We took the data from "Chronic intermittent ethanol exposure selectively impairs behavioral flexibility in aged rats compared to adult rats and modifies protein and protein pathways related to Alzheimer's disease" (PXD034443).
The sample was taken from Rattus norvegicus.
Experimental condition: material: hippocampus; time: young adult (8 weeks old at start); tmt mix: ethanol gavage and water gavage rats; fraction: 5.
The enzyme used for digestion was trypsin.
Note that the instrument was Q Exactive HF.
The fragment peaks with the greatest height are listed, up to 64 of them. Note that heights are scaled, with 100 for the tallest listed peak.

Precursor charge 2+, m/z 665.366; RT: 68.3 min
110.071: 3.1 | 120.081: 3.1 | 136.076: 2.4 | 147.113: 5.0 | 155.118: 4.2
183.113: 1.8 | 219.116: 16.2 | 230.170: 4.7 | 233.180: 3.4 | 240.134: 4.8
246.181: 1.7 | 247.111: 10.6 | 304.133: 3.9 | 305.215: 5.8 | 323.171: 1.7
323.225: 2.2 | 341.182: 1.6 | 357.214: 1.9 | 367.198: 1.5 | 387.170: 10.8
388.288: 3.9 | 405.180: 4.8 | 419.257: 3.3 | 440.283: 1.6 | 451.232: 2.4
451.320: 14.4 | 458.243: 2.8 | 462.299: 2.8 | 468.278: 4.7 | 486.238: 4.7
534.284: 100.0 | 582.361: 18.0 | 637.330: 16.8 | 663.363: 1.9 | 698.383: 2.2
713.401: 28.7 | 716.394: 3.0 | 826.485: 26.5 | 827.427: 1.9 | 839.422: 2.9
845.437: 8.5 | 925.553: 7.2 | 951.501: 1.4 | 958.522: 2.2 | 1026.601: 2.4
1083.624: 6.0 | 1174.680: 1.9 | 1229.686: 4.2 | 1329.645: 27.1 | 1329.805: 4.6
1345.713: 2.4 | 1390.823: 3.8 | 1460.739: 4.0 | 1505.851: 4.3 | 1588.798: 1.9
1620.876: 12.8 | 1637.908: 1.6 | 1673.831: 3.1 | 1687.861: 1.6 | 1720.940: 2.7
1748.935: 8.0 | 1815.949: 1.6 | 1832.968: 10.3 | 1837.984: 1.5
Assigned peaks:
- 451.320: y1 +K(+304.21)
- 582.361: y2 +M
- 713.401: y3 +M
- 826.485: y4 +I
- 925.553: y5 +V
- 1026.601: y6 +T
- 1083.624: y7 +G
- 247.111: b2 +M(+15.99)V
- 304.133: b3 +G
- 405.180: b4 +T
- 183.113: b2-CH4SO
- 240.134: b3-CH4SO
- 341.182: b4-CH4SO
- 387.170: b4-H2O
- 486.238: b5-H2O
- 219.116: a2
- 357.214: internal VGTV
- 305.215: cleaved tag
Leading candidate: M(+15.99)VGTVIMMK(+304.21), high
Modifications: oxidation on M1 and a TMTpro tag on K9
Theoretical neutral mass: 1328.7191 Da
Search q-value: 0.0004
Taxon: Rattus norvegicus
Residues the ladder does not order: M1-V2